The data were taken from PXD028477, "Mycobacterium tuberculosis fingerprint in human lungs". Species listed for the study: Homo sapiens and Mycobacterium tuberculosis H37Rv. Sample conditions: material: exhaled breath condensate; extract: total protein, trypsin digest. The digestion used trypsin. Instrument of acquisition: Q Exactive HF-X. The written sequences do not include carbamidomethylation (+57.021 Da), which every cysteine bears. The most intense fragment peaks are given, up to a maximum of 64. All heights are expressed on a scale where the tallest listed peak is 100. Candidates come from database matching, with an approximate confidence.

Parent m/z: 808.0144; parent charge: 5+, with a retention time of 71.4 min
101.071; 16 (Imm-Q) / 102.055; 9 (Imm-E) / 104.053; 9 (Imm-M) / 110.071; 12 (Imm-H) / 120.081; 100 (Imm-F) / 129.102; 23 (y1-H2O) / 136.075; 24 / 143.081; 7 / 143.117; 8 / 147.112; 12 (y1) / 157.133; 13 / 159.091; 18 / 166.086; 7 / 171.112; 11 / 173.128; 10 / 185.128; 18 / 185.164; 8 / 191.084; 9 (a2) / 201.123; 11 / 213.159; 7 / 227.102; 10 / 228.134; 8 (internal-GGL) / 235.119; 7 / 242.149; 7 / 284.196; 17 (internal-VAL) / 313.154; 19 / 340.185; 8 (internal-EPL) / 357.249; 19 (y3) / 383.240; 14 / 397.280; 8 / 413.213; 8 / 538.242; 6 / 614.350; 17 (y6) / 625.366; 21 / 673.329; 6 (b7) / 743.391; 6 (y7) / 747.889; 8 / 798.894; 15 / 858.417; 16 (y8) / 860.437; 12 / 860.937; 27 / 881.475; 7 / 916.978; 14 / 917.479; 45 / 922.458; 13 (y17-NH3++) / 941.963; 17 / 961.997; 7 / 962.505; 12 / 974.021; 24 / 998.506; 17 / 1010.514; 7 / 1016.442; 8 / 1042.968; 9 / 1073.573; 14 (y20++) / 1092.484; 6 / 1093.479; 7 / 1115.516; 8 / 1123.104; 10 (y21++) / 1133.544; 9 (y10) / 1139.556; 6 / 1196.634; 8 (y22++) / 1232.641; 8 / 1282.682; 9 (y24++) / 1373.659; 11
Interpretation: SMQGGLVGNDETVALTAFVTIALHHGLAVFQDEGAEPLK - good
Modifications: none | Molecular formula: C179H283N47O57S | Monoisotopic mass: 4035.0412 Da | Mass error: -1.4 ppm | Measured neutral mass: 4035.036 Da | Residues whose order the peaks leave open: S1-V7, G8-L15, T16-A17, T20-V29, F30-Q31, G34-E36, P37-L38
Probably mixed in: QLSFEEFIMLMAR, charge 2, m/z 807.91; its peaks: 242.15 b2, 881.48 y7, 1010.51 y8, 1139.56 y9, 1373.66 y11